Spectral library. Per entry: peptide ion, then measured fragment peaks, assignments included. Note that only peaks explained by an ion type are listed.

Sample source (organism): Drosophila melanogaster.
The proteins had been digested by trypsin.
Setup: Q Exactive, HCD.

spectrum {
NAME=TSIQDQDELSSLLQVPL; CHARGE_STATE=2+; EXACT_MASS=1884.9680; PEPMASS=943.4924
mz:101.0714 int:8 imm Q
mz:102.0553 int:3 imm E
mz:169.1342 int:2 int VP-28
mz:173.1290 int:2 int SI-28
mz:183.1130 int:2 int SI-18
mz:197.1282 int:3 int VP
mz:201.1236 int:6 int SI
mz:211.1432 int:2 y2-18
mz:229.1545 int:100 y2
mz:242.1489 int:9 int IQ
mz:244.0933 int:2 int QD
mz:245.0770 int:3 int DE
mz:284.1596 int:5 b3-18
mz:328.2227 int:4 y3
mz:401.2383 int:2 int LSSL
mz:430.2272 int:2 b4
mz:545.2570 int:3 b5
mz:788.3412 int:3 b7
mz:899.3777 int:2 b8-18
mz:917.3767 int:7 b8
mz:1030.4550 int:3 b9
mz:1099.4890 int:2 b10-18
mz:1117.4869 int:2 b10
mz:1186.5199 int:2 b11-18
mz:1187.5143 int:3 b11-17
mz:1299.6045 int:3 b12-18
}
Confidence in the match: firm, 99%

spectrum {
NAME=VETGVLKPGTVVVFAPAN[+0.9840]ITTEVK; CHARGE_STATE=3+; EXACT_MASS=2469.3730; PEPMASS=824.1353
mz:102.0554 int:17 imm E
mz:120.0810 int:100 imm F
mz:129.1023 int:57 y1-18
mz:130.0864 int:16 y1-17
mz:147.1127 int:28 y1
mz:201.1233 int:51 a2
mz:229.1180 int:35 b2
mz:246.1812 int:13 y2
mz:258.1445 int:10 int TGV
mz:284.1242 int:9 int PAN[+0.9840]
mz:355.1604 int:19 int APAN[+0.9840]
mz:369.1726 int:10 b4-18
mz:387.1873 int:10 b4
mz:397.2094 int:12 int PAN[+0.9840]I
mz:454.2691 int:13 int PGTVV
mz:476.2715 int:10 y4
mz:487.2630 int:29 y9^2+
mz:577.3166 int:19 y5
mz:599.3442 int:9 b6
mz:690.4032 int:23 y6
mz:805.4296 int:34 y7
mz:876.4662 int:16 y8
mz:973.5212 int:87 y9
mz:982.5477 int:18 b10
mz:1044.5615 int:21 y10
mz:1081.6300 int:26 b11
mz:1180.6993 int:22 b12
mz:1191.6256 int:15 y11
}
Confidence in the match: firm, 99%

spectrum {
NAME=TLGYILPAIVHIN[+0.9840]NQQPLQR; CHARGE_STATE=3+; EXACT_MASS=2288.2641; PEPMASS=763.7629
mz:101.0713 int:11 imm Q
mz:110.0715 int:10 imm H
mz:136.0757 int:20 imm Y
mz:141.1019 int:3 int PA-28
mz:169.0970 int:15 int PA
mz:175.1188 int:8 y1
mz:183.1490 int:4 int LP-28
mz:187.1440 int:100 a2
mz:193.0970 int:9 int GY-28
mz:197.1284 int:5 b2-18
mz:211.1438 int:5 int LP
mz:215.1388 int:33 b2
mz:221.0917 int:12 int GY
mz:237.1355 int:4 int VH
mz:249.1590 int:3 int YI-28
mz:272.1602 int:23 b3
mz:277.1554 int:3 int YI
mz:282.1810 int:20 int LPA
mz:334.1759 int:23 int LGY
mz:350.2173 int:4 int IVH
mz:381.2495 int:9 int PAIV
mz:395.2645 int:5 int ILPA
mz:407.2284 int:12 a4
mz:417.2135 int:6 b4-18
mz:435.2241 int:9 b4
mz:447.2610 int:4 int LGYI
mz:513.3148 int:13 y4
mz:518.3093 int:11 int PAIVH
mz:530.2955 int:4 b5-18
mz:624.8262 int:11 y10^2+
mz:631.3913 int:8 int PAIVHI
mz:641.3730 int:3 y5
mz:674.3632 int:5 y11^2+
mz:730.8994 int:3 y12^2+
mz:769.4301 int:5 y6
mz:814.9478 int:26 y14^2+
mz:871.4897 int:12 y15^2+
mz:883.4745 int:22 y7
mz:928.0320 int:4 y16^2+
mz:998.5017 int:30 y8
mz:1038.0750 int:6 y18^2+
mz:1111.5856 int:18 y9
mz:1248.6461 int:21 y10
mz:1347.7142 int:11 y11
mz:1628.8954 int:11 y14
}
Confidence in the match: firm, 98%

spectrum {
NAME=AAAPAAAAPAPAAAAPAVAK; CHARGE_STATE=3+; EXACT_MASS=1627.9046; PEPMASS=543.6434
mz:115.0868 int:29 a2
mz:129.1021 int:16 y1-18
mz:130.0860 int:10 y1-17
mz:141.1022 int:50 int AP-28
mz:143.0815 int:66 b2
mz:147.1128 int:19 y1
mz:169.0971 int:100 int AP
mz:186.1236 int:9 a3
mz:214.1185 int:30 b3
mz:218.1499 int:19 y2
mz:240.1340 int:81 int AAP
mz:266.1487 int:6 int PAP
mz:268.1650 int:18 int PAV
mz:283.1754 int:17 a4
mz:285.1560 int:11 int AAAA
mz:311.1714 int:76 b4
mz:317.2184 int:11 y3
mz:337.1866 int:17 int APAP
mz:339.2023 int:17 int APAV
mz:354.2137 int:23 a5
mz:382.2081 int:92 b5
mz:408.2248 int:16 int PAPAA
mz:425.2433 int:10 y10-17^2+
mz:433.7582 int:50 y10^2+
mz:453.2440 int:43 b6
mz:479.2612 int:24 int PAAAAP
mz:485.3077 int:72 y5
mz:524.2830 int:31 b7
mz:556.3447 int:33 y6
mz:595.3201 int:27 b8
mz:627.3821 int:38 y7
mz:698.4193 int:63 y8
mz:763.4084 int:13 b10
mz:769.4571 int:41 y9
mz:866.5092 int:37 y10
mz:1034.5994 int:15 y12
}
Confidence in the match: firm, 99%